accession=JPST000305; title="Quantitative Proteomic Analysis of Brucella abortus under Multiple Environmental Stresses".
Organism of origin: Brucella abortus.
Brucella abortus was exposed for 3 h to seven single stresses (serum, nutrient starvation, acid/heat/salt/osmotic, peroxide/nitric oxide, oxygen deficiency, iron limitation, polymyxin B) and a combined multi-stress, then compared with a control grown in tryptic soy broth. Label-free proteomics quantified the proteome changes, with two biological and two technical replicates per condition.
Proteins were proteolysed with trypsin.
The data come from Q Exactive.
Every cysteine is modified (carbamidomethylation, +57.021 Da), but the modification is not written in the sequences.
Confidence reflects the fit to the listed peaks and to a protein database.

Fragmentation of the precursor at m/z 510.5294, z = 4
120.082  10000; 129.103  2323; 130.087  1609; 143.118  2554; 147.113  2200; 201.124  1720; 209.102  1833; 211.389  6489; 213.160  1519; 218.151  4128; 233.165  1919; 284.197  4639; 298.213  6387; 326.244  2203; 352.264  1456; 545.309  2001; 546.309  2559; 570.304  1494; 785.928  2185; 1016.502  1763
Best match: LFAHEWAGIRPDIMAIAK [toss-up]
Neutral mass: 2038.088 Da
Peak annotations: immonium F = 120.082 | y1-H2O+ = 129.103 | y1-NH3+ = 130.087 | y1+ = 147.113 | y2-NH3+ = 201.124 | y2+ = 218.151 | a2+ = 233.165 | y14++ = 785.928